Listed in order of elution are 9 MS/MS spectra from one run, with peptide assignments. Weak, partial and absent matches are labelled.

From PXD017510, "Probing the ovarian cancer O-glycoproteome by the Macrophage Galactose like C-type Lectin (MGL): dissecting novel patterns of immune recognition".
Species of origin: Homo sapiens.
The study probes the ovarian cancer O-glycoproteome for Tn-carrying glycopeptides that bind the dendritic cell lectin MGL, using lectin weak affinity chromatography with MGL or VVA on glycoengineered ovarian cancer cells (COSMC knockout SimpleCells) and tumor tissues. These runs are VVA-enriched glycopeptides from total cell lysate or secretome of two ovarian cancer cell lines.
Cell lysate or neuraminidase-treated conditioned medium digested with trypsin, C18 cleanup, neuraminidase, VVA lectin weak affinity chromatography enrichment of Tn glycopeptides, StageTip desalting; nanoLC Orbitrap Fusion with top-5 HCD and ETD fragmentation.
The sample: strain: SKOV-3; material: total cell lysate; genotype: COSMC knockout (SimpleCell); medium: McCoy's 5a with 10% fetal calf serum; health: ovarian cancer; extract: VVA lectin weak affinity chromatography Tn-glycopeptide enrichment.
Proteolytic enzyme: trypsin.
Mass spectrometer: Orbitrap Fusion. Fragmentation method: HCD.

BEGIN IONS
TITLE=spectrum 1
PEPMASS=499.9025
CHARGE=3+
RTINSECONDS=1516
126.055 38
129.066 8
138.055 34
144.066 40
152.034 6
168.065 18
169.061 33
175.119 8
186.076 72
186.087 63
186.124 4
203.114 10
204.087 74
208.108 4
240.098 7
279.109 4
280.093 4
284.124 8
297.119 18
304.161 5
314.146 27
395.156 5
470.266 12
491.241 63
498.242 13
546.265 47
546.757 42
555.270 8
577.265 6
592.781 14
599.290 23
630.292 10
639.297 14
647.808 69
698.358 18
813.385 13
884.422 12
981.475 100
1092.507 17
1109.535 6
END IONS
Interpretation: GQQPADVT[Glycan:O-HexNAc1]GHER
ID confidence: probable
Molecular formula: C60H96N20O25
Calculated mass: 1496.6855 Da
Organism: Homo sapiens
Ion assignments: 138.055 oxonium HexNAc fragment, 144.066 oxonium HexNAc fragment, 168.065 oxonium HexNAc-2H2O, 169.061 b2-NH3, 175.119 y1, 186.076 oxonium HexNAc-H2O, 186.087 b2, 204.087 oxonium HexNAc, 284.124 int(PAD), 297.119 b3-NH3, 304.161 y2, 314.146 b3, 491.241 y9²⁺, 498.242 y4, 546.265 y10-H2O²⁺, 546.757 y10-NH3²⁺, 555.270 y10²⁺, 599.290 y5, 647.808 Y0²⁺, 698.358 y6, 813.385 y7, 884.422 y8, 981.475 y9, 1092.507 y10-NH3, 1109.535 y10

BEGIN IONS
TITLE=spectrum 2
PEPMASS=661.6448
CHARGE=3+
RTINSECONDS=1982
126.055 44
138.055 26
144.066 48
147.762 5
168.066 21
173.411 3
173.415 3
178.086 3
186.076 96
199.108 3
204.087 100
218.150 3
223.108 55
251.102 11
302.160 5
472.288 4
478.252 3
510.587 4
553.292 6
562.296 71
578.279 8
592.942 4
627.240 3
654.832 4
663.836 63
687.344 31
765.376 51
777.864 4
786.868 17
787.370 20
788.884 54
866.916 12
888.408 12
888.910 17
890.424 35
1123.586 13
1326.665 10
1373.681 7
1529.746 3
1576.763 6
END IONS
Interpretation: unidentified

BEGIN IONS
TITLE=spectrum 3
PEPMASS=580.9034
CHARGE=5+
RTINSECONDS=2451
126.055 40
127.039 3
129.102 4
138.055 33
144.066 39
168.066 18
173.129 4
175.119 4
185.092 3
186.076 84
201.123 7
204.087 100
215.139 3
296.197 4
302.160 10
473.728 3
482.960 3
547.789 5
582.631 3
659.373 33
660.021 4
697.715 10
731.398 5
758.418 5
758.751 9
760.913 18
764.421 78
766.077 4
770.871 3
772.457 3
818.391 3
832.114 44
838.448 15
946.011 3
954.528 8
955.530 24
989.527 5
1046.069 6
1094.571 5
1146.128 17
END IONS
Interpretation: no confident match

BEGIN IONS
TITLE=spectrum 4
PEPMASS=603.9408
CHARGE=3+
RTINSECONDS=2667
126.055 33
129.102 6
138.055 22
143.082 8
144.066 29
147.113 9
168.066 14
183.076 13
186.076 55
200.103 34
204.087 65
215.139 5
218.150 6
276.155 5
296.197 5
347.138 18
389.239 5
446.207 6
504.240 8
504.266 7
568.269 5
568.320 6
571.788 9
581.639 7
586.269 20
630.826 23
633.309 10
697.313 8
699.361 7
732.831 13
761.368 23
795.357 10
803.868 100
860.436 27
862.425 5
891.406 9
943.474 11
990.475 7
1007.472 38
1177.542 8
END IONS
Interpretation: AAASESNNYMNHVAK with O-linked sugar of composition HexNAc1 (+203.079 Da) (unlocalised)
ID confidence: probable
Ion assignments: 129.102 y1-H2O, 138.055 oxonium HexNAc fragment, 143.082 b2, 144.066 oxonium HexNAc fragment, 147.113 y1, 168.066 oxonium HexNAc-2H2O, 186.076 oxonium HexNAc-H2O, 204.087 oxonium HexNAc, 218.150 y2, 568.320 y5, 697.313 y12²⁺, 699.361 y6, 732.831 y13²⁺, 803.868 Y0²⁺, 862.425 y7, 1177.542 y10

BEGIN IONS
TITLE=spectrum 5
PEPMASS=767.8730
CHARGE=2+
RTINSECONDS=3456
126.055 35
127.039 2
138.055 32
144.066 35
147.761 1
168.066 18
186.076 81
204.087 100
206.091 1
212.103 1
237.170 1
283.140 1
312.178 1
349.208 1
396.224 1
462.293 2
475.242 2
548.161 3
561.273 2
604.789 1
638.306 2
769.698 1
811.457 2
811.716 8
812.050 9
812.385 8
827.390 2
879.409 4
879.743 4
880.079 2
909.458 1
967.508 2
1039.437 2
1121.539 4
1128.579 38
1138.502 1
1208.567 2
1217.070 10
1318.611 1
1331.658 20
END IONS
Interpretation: unidentified

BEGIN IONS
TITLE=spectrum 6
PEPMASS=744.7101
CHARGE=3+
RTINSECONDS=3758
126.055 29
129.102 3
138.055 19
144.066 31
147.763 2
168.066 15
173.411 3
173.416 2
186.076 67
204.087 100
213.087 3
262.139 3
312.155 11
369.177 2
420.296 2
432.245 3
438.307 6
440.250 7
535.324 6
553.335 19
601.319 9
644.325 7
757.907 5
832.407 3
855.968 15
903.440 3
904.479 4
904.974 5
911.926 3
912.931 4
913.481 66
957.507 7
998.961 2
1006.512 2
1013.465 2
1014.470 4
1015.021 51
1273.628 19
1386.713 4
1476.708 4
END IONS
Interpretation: DPVKLPTTAASTPDAVDK and O-linked sugar of composition HexNAc2 (+406.159 Da), position not fixed by the fragments
ID confidence: probable
Ion assignments: 129.102 y1-H2O, 138.055 oxonium HexNAc fragment, 144.066 oxonium HexNAc fragment, 168.066 oxonium HexNAc-2H2O, 186.076 oxonium HexNAc-H2O, 204.087 oxonium HexNAc, 213.087 b2, 262.139 y2, 312.155 b3, 432.245 y4, 438.307 int(PVKL), 440.250 b4, 535.324 b5-H2O, 553.335 b5, 644.325 y6, 757.907 y15²⁺, 832.407 y8, 855.968 y17²⁺, 903.440 y9, 913.481 Y0²⁺, 1015.021 Y1²⁺, 1273.628 y13, 1386.713 y14

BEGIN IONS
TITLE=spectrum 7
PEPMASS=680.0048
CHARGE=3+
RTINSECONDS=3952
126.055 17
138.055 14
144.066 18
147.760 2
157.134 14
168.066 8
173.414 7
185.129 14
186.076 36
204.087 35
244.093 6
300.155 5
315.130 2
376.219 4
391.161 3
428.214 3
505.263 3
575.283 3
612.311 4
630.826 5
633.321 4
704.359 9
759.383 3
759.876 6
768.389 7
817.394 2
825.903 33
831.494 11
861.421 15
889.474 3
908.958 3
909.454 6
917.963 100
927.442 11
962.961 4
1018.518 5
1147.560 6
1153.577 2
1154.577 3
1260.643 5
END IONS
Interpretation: LADQFLEEQKQET[Glycan:O-HexNAc1]QK
ID confidence: probable
Molecular formula: C87H140N22O34
Calculated mass: 2036.9902 Da
Organism: Homo sapiens
Ion assignments: 138.055 oxonium HexNAc fragment, 144.066 oxonium HexNAc fragment, 157.134 a2, 168.066 oxonium HexNAc-2H2O, 185.129 b2, 186.076 oxonium HexNAc-H2O, 204.087 oxonium HexNAc, 244.093 int(DQ), 300.155 b3, 315.130 int(ADQ), 376.219 y3, 391.161 int(DQF), 428.214 b4, 505.263 y4, 575.283 b5, 612.311 Y0³⁺, 630.826 y10²⁺, 633.321 y5, 704.359 y11²⁺, 759.383 y12-H2O²⁺, 759.876 y12-NH3²⁺, 768.389 y12²⁺, 825.903 y13²⁺, 861.421 y14²⁺, 889.474 y7, 917.963 Y0²⁺, 1018.518 y8, 1147.560 y9, 1260.643 y10

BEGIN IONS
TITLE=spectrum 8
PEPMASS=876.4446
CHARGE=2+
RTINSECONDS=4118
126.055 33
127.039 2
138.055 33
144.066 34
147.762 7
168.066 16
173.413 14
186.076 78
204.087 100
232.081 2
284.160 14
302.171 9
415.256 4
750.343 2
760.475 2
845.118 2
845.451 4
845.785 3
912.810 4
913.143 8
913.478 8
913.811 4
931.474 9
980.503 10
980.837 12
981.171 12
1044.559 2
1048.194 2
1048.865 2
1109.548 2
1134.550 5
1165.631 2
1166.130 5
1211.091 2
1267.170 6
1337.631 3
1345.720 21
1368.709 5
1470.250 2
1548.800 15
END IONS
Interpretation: no reliable match

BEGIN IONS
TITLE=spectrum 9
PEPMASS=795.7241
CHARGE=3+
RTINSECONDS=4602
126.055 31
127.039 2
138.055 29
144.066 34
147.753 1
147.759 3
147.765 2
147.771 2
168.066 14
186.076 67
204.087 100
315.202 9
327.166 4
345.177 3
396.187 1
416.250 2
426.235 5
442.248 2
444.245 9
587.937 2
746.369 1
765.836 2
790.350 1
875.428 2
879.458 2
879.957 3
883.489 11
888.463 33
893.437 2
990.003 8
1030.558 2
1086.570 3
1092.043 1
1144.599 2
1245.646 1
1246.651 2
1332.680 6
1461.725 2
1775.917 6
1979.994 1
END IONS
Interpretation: VSGTVSTNFPQTIEPAK + O-linked sugar of composition HexNAc3 (+609.238 Da) (site open)
ID confidence: probable
Ion assignments: 138.055 oxonium HexNAc fragment, 144.066 oxonium HexNAc fragment, 168.066 oxonium HexNAc-2H2O, 186.076 oxonium HexNAc-H2O, 204.087 oxonium HexNAc, 315.202 y3, 327.166 b4-H2O, 345.177 b4, 416.250 a5, 426.235 b5-H2O, 442.248 y8²⁺, 444.245 b5, 746.369 b8, 875.428 b9-H2O, 883.489 y8, 888.463 Y0²⁺, 893.437 b9, 990.003 Y1²⁺, 1030.558 y9, 1144.599 y10, 1245.646 y11, 1246.651 y11 isotope, 1332.680 b13, 1461.725 b14, 1775.917 Y0